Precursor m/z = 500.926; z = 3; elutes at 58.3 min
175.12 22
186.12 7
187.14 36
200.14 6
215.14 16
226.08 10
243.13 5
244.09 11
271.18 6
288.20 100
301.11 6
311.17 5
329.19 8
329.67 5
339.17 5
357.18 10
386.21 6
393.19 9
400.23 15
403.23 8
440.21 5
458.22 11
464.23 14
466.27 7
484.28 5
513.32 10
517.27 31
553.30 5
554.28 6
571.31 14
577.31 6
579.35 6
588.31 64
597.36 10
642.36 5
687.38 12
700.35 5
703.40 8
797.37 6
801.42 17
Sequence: TLENLENVANDIR, probability 0.99
Modified residues: none | Monoisotopic mass: 1499.7580 Da | Intensity explained: 76% | Bonds covered: 10 of 12 | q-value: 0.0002 | Protein: Uncharacterized oxidoreductase Rv1543 (Rv1543, P9WGS1) | Position in protein: 86-98
Matched peaks: 288.20 -> y2, 588.31 -> y5, 187.14 -> a2, 517.27 -> y4, 175.12 -> y1, 801.42 -> y7, 215.14 -> b2, 571.31 -> b5, 687.38 -> y6, 244.09 -> int EN, 458.22 -> b4, 357.18 -> int LEN, 226.08 -> int EN-H2O, 403.23 -> y3, 797.37 -> b7-NH3, 271.18 -> y2-NH3, 301.11 -> int AND, 554.28 -> b5-NH3, 386.21 -> y3-NH3, 243.13 -> int LE, 339.17 -> int LEN-H2O, 700.35 -> b6, 440.21 -> b4-H2O, 553.30 -> b5-H2O

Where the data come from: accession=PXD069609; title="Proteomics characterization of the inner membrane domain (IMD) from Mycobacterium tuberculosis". The sample was sourced from Mycobacterium tuberculosis TBR27. Sample details: material: inner membrane domain fraction; medium: Middlebrook 7H9 with OADC. Protein digestion was performed with trypsin. Instrument of acquisition: Q Exactive.